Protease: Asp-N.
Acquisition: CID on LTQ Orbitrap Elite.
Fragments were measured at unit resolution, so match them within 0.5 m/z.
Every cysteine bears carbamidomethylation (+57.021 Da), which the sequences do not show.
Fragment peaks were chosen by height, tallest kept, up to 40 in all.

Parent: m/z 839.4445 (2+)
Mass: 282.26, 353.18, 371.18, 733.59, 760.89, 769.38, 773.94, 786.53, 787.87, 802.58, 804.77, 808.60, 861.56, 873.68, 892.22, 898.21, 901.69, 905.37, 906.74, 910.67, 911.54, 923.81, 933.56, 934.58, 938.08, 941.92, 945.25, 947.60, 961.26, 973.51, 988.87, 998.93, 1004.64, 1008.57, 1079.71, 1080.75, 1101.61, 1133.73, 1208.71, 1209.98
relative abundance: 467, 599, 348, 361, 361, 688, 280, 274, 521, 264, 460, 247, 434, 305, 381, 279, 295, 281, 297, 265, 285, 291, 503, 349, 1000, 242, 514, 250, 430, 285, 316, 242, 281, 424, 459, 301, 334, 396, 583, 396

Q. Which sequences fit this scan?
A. [Delta:H(2)C(2)]-DASAVEAFRKSLTSLG (good)

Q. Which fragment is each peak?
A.
353.18 → b4-H2O
371.18 → b4
733.59 → y14++
861.56 → y8
973.51 → b9
1008.57 → y9
1079.71 → y10
1080.75 → y10 isotope
1101.61 → b10
1208.71 → y11

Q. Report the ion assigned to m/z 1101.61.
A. m/z 1101.61: b10, the first 10 residues (DASAVEAFRK), charge 1+.

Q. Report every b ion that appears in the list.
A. b4, b9 and b10.